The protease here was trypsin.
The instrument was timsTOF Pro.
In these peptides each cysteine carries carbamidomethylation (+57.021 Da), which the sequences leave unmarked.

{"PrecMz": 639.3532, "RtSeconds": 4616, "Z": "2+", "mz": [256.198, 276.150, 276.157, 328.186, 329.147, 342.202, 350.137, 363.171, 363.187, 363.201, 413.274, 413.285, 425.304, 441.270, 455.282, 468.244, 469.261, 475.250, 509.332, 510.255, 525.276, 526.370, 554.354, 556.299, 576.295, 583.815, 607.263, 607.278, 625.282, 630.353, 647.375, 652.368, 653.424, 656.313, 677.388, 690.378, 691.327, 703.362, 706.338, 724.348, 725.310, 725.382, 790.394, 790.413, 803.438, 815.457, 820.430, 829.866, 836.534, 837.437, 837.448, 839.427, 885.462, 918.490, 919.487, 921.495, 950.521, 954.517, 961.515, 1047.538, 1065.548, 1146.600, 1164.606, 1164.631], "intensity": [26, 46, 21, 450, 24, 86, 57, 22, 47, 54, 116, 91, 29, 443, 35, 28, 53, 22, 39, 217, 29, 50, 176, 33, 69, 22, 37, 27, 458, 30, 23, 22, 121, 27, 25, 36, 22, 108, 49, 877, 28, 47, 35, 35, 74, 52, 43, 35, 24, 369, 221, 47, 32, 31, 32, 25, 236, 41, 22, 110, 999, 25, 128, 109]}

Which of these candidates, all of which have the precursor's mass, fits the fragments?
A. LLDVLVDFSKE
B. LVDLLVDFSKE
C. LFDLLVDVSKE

Answer: B

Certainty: 99%
Identified fragments: y2 at 276.157; b3 at 328.186; DLL internal at 342.202; DFS internal at 350.137; y3 at 363.187; FSK internal at 363.201; a4 at 413.274; b4 at 441.270; y4 at 510.255; b5 at 554.354; y5-H2O at 607.278; y5 at 625.282; precursor-H2O 2+ at 630.353; b6 at 653.424; y6-H2O at 706.338; y6 at 724.348; y7 at 837.437; y8 at 950.521; y9-H2O at 1047.538; y9 at 1065.548; y10-H2O at 1146.600; y10 at 1164.606